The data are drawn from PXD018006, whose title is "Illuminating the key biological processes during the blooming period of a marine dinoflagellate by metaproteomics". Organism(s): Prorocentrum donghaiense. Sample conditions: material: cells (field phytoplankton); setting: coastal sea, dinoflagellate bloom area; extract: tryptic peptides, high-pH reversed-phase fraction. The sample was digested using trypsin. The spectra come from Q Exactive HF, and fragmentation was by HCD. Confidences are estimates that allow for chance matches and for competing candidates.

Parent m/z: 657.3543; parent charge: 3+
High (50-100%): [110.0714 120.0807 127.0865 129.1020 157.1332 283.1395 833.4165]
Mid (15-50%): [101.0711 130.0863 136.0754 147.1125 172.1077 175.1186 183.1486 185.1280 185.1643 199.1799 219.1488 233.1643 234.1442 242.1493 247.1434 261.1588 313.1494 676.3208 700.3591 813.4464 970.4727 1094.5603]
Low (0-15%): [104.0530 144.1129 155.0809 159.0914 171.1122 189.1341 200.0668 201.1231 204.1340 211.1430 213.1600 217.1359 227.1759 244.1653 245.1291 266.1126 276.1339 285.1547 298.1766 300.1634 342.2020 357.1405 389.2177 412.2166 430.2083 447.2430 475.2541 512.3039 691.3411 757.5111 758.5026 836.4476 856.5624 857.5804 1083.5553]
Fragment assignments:
101.0711 Q immonium
104.0530 M immonium
110.0714 H immonium
120.0807 F immonium
129.1020 y1-H2O+
130.0863 y1-NH3+
144.1129 a1+
147.1125 y1+
172.1077 b1+
234.1442 y2+
283.1395 b2-NH3+
285.1547 internal ANV
300.1634 b2+
342.2020 internal LDI
430.2083 b3-NH3+
475.2541 internal FVLD
833.4165 y8+
970.4727 y9+
1083.5553 y10+
Interpretation: [Carbamyl]-KQFVLDIIHPSMANVSK, probability 55%; alternatively K[Carbamyl]QFVLDIIHPSMANVSK, probability 35%
Too few site-determining ions to place the modification firmly.
Neutral mass: 1969.041 Da